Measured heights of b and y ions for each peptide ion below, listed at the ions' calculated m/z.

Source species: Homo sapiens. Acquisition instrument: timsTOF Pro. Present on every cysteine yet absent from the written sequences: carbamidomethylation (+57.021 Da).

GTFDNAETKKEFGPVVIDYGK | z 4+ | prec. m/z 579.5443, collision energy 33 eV
mass:367.198, i:539, label:y3
mass:482.225, i:780, label:y4
mass:535.215, i:844, label:b5
mass:606.252, i:156, label:b6
mass:694.377, i:354, label:y6
mass:740.414, i:1000, label:y13^2
mass:855.459, i:447, label:y15^2
mass:890.498, i:291, label:y8
mass:917.473, i:525, label:b17^2
mass:947.520, i:64, label:y9
mass:947.999, i:681, label:y17^2

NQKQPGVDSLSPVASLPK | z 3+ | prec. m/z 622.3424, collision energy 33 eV
mass:244.166, i:569, label:y2
mass:356.224, i:868, label:y7^2
mass:499.262, i:667, label:b4
mass:515.319, i:1000, label:y5
mass:557.311, i:417, label:y11^2
mass:653.337, i:542, label:b6
mass:683.882, i:465, label:y14^2
mass:711.440, i:618, label:y7
mass:752.405, i:507, label:b7
mass:798.472, i:674, label:y8
mass:911.556, i:875, label:y9
mass:998.588, i:667, label:y10
mass:1269.705, i:458, label:y13

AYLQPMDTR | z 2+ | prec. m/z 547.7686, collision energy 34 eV
mass:276.167, i:347, label:y2
mass:619.287, i:1000, label:y5
mass:747.345, i:582, label:y6
mass:860.429, i:857, label:y7
mass:1023.493, i:469, label:y8

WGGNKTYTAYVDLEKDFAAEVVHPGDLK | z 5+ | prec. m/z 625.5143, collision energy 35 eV
mass:432.751, i:834, label:y8^2
mass:454.717, i:619, label:b8^2
mass:490.235, i:230, label:b9^2
mass:529.298, i:360, label:y5
mass:543.267, i:496, label:b5
mass:571.767, i:1000, label:b10^2
mass:621.301, i:532, label:b11^2
mass:666.357, i:324, label:y6
mass:765.425, i:597, label:y7
mass:941.981, i:698, label:y17^2
mass:993.536, i:396, label:y9
mass:1064.573, i:288, label:y10
mass:1073.047, i:432, label:y19^2
mass:1142.526, i:712, label:b10
mass:1355.192, i:65, label:y24^2

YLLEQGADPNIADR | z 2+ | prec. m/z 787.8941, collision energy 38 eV
mass:277.155, i:860, label:b2
mass:361.183, i:600, label:y3
mass:390.239, i:1000, label:b3
mass:647.340, i:810, label:b5
mass:685.363, i:660, label:y6
mass:775.398, i:420, label:b7
mass:800.390, i:990, label:y7
mass:871.427, i:680, label:y8
mass:890.425, i:100, label:b8
mass:928.448, i:220, label:y9
mass:1056.507, i:660, label:y10
mass:1101.521, i:360, label:b10
mass:1185.549, i:240, label:y11

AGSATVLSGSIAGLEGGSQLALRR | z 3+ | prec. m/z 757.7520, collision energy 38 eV
mass:388.183, i:676, label:b5
mass:764.434, i:718, label:y15^2
mass:792.944, i:1000, label:y16^2
mass:836.460, i:916, label:y17^2
mass:893.003, i:655, label:y18^2
mass:942.537, i:521, label:y19^2
mass:993.061, i:810, label:y20^2